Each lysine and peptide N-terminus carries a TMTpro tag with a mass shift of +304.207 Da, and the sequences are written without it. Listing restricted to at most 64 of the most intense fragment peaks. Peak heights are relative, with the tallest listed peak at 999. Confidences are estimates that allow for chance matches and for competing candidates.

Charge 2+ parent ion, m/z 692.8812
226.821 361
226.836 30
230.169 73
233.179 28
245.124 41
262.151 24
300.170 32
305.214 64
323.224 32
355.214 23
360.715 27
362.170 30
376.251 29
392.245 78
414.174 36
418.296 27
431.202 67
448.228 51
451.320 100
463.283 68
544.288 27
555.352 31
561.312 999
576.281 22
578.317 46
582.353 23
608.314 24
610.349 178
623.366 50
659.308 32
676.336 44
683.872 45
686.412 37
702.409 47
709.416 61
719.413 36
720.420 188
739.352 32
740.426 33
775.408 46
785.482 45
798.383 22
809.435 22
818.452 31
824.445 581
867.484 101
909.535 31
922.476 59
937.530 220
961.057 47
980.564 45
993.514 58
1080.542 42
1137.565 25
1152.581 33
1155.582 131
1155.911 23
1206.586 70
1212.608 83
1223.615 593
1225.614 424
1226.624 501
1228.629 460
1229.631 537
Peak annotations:
y2-17	245.124
y2	262.151
tag ion	305.214
internal FVD	362.170
b1	392.245
y3-17	431.202
y3	448.228
b2	463.283
y4-17	544.288
y4	561.312
a3	582.353
b3	610.349
y5-17	659.308
y5	676.336
precursor-18(2+)	683.872
b4	709.416
y6	775.408
b5	824.445
a6	909.535
y7	922.476
b6	937.530
y8	993.514
Candidates:
1. SAFVDLWSR (prob. 99%)
PTMs: only the fixed ones | Chemical formula: C58[13C]7H98N14[15N]2O17 | Theoretical neutral mass: 1383.7471 Da | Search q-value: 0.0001 | Species: Bdellovibrio bacteriovorus | Order not fixed by the main ion series: S8-R9
Apparently also in the isolation window: SIGGTFIYTIPGDK, 3+, precursor 693.07. Ions: y1 451.320, y3 623.366, b5 720.420, b6 867.484, b7 980.564

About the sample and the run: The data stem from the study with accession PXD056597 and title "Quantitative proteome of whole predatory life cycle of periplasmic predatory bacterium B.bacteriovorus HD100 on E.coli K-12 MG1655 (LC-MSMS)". Sample: Bdellovibrio bacteriovorus HD100. Conditions of this sample: strain: HD100 and K-12 MG1655; material: cell pellet; genotype: wild type; medium: Ca/HEPES buffer. Digestion protease: trypsin. The measurements were made on Orbitrap Fusion Lumos.